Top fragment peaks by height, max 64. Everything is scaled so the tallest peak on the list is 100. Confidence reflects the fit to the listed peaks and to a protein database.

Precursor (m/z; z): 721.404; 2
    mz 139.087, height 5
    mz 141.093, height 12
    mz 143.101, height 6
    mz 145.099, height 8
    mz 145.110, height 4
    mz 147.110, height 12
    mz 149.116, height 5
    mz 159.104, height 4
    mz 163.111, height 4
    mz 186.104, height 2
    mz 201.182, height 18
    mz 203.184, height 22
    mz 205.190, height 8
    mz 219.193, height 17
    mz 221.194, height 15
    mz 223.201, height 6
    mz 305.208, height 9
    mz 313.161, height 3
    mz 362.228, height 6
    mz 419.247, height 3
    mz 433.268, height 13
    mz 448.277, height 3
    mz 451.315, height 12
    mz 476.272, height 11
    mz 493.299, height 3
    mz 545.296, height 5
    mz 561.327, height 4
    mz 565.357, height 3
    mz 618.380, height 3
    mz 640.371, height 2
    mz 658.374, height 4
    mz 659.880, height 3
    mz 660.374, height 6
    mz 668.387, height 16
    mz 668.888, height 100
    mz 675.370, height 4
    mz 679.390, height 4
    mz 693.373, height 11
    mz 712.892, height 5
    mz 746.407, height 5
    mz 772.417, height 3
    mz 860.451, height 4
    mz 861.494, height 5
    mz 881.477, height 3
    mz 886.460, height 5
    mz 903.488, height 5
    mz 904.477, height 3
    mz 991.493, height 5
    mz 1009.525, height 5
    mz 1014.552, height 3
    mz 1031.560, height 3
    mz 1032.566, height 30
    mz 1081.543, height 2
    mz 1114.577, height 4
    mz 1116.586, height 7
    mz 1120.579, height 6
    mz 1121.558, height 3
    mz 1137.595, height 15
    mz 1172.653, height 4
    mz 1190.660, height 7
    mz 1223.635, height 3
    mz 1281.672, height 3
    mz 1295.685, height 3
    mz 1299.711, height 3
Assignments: 451.315: y1; 881.477: y5; 1009.525: y6; 433.268: b1; 561.327: b2; 675.370: b3; 746.407: b4; 860.451: b5; 991.493: b6; 712.892: precursor-NH3²⁺
Putative IDs:
- [iTRAQ8plex]-QQNANMK[iTRAQ8plex] (90%)
Explained intensity: 11%; Order not fixed by the main ion series: none

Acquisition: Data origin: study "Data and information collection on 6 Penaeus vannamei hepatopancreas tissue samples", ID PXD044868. Taxon: Penaeus vannamei. The sample: material: hepatopancreas; treatment: white spot syndrome virus infection; time: 12 h post infection. Protein cleavage by trypsin. The spectra were recorded on Q Exactive HF.